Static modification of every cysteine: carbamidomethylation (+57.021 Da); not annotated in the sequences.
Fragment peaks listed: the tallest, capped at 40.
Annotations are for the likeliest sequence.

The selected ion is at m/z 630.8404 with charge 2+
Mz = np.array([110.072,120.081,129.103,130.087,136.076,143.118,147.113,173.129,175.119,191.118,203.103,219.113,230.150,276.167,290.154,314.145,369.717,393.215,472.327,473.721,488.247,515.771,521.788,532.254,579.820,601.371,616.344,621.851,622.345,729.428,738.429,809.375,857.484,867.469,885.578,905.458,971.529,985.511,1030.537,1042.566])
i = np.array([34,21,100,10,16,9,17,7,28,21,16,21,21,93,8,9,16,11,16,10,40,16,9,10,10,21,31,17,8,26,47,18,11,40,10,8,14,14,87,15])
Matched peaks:
- 175.12: y1
- 276.17: y2
- 488.25: y4
- 616.34: y5
- 729.43: y6
- 857.48: y7
- 971.53: y8
- 1042.57: y9
- 521.79: y9^2+
- 219.11: b2
- 290.15: b3
- 532.25: b5
- 985.51: b9
- 191.12: a2
- 314.15: int(ANQ)
- 120.08: immonium F
Match: AFANQIKPDTR [firm]
Elemental formula: C55H89N17O17
Calculated mass: 1259.6622 Da
Intensity explained: 40%
Backbone bonds with an ion: 8 of 10
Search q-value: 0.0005
Organism: Saccharomyces cerevisiae
Measured neutral mass: 1259.666 Da
Peptide ends: one end was not made by the enzyme
Order taken from the database: A1-F2, P8-D9

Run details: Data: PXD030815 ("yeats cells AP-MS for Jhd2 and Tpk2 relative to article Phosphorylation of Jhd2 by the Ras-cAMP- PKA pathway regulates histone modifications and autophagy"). The sample was taken from Saccharomyces cerevisiae. The sample: material: affinity-purified protein complexes from cell lysate; medium: YPD rich medium; time: grown to OD600 1.0; extract: anti-FLAG or IgG bead affinity purification, on-bead trypsin digest. Digestion was done with trypsin. Peptides were fragmented with HCD and the spectra were recorded on Q Exactive HF.